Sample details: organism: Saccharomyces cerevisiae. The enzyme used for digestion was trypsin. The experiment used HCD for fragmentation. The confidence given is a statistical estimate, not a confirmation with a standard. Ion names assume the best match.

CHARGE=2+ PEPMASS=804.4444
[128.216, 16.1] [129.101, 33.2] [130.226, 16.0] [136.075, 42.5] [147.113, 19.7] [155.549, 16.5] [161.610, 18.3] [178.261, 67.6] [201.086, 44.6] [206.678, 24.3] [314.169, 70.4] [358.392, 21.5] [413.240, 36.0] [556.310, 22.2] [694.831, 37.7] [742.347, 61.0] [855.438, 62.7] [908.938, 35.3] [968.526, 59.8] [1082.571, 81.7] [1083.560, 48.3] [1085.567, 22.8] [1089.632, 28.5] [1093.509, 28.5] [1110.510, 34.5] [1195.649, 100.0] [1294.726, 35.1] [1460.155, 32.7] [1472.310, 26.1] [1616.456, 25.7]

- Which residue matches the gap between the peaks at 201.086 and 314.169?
  Peak-to-peak difference 113.083; matches leucine or isoleucine (L/I), residue mass 113.084.

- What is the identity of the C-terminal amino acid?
  R = arginine.

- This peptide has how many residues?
  Length: 14 residues.

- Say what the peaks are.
  201.09 -> b2, 314.17 -> b3, 413.24 -> b4, 742.35 -> y6, 855.44 -> y7, 968.53 -> y8, 1082.57 -> y9, 1195.65 -> y10, 1294.73 -> y11

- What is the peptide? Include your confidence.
  AEIVLNILTTMFSR, almost certain